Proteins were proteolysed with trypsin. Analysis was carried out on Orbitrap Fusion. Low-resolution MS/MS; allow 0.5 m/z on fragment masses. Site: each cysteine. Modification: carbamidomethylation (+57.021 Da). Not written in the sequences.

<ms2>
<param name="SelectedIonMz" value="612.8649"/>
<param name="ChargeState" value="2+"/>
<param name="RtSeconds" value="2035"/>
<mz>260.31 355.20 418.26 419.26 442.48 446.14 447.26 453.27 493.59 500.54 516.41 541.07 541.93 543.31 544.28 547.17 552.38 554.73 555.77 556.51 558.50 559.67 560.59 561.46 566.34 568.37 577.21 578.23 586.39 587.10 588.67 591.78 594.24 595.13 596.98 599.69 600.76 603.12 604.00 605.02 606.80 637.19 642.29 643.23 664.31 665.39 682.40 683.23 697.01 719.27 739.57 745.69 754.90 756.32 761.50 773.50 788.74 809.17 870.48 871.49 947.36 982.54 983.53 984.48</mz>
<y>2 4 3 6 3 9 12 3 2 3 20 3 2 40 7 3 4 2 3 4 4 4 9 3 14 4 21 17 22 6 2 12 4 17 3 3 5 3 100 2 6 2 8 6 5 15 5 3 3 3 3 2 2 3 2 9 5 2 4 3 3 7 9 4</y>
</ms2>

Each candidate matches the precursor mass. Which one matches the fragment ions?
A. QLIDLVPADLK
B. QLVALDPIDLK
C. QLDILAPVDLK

A, sequence QLIDLVPADLK. Match counts for b and y ions: 8 for A, 3 for B and 3 for C.

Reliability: very high
Annotated peaks: {"260.31": "y2", "355.20": "b3", "446.14": "y4", "453.27": "b4-NH3", "543.31": "y5", "544.28": "y5 13C", "566.34": "b5-NH3", "604.00": "p-H2O^2", "642.29": "y6", "664.31": "b6-H2O", "665.39": "b6-NH3", "682.40": "b6", "683.23": "b6 13C", "761.50": "b7-H2O", "870.48": "y8", "983.53": "y9", "984.48": "y9 13C"}